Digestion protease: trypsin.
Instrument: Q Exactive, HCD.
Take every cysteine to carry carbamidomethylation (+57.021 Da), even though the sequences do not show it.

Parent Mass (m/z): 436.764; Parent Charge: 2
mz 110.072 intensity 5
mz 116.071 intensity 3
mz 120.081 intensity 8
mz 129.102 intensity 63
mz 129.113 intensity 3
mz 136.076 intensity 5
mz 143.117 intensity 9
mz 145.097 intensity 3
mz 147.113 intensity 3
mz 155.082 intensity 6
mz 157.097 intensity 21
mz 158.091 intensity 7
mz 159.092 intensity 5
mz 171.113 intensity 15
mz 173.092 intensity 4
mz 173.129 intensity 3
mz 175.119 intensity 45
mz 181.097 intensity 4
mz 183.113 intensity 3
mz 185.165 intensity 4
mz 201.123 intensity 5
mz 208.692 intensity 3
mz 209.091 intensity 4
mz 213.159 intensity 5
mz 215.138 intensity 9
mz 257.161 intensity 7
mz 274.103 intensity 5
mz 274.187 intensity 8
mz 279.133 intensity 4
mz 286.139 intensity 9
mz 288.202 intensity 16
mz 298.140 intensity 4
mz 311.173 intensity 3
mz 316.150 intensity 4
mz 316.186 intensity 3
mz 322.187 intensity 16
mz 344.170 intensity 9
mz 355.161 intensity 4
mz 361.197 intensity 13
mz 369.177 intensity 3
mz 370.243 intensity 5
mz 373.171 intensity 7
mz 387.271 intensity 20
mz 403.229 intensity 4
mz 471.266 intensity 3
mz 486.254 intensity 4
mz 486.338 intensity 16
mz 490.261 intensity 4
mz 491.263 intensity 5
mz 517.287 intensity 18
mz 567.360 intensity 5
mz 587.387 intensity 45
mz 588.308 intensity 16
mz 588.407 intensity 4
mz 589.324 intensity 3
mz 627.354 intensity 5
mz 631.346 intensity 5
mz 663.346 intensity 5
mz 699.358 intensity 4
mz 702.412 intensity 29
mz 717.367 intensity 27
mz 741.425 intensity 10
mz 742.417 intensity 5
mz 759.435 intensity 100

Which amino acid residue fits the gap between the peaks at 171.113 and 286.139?
gap=115.026; residue=aspartate (D); residue mass=115.027

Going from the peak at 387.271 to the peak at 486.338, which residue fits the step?
Delta = 99.067; match: valine (V) (residue mass 99.068).

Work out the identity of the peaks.
175.12	y1 +R
274.19	y2 +V
387.27	y3 +I
486.34	y4 +V
587.39	y5 +T
702.41	y6 +D
759.44	y7 +G
171.11	b2 +IG
286.14	b3 +D
486.25	b5 +TV
158.09	y1-NH3
257.16	y2-NH3
370.24	y3-NH3
741.43	y7-H2O
369.18	b4-H2O
143.12	a2
173.13	internal TV-CO
183.11	internal TV-H2O
185.17	internal VI-CO
201.12	internal TV
213.16	internal VI
274.10	internal GDT
298.14	internal DTV-H2O
316.15	internal DTV
373.17	internal GDTV
129.11	R immonium

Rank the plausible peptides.
IGDTVIVR
ID confidence: secure, 99%

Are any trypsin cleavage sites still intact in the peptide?
None.

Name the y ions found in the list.
y1, y2, y3, y4, y5, y6 and y7.